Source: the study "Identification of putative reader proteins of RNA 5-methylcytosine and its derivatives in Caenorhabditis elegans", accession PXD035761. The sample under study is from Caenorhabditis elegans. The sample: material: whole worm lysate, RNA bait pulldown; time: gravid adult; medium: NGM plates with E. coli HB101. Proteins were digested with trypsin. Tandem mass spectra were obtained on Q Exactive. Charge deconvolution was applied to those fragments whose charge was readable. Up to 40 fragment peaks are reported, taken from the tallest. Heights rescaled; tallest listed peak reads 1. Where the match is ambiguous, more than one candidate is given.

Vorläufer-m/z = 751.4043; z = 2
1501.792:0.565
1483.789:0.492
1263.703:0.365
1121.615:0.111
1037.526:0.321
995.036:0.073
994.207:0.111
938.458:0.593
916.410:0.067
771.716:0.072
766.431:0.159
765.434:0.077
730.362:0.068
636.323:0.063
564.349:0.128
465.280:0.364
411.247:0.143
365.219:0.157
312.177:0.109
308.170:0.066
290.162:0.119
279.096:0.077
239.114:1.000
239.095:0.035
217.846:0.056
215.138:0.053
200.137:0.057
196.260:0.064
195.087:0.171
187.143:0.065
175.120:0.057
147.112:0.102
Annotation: 239.114 [b(2)]; 938.458 [y(9)]; 1501.792 [parent]; 1263.703 [y(12)]; 465.280 [b(4)]; 1037.526 [y(10)]; 365.219 [y(3)]; 564.349 [b(5)]; 147.112 [y(1)]; 187.143 [int TL-28]; 200.137 [y(2)-18]; 215.138 [int TL]
Peptide call: HTLLVGESATQFAK [very likely]
Modifications: none | Formula: C67H108N18O21 | Mass error: +0.3 ppm | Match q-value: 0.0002 | Protein match: Putative N(4)-(beta-N-acetylglucosaminyl)-L-asparaginase (R04B3.2, Q21697) | Order not fixed by the main ion series: H1-T2, G6-Q11, F12-A13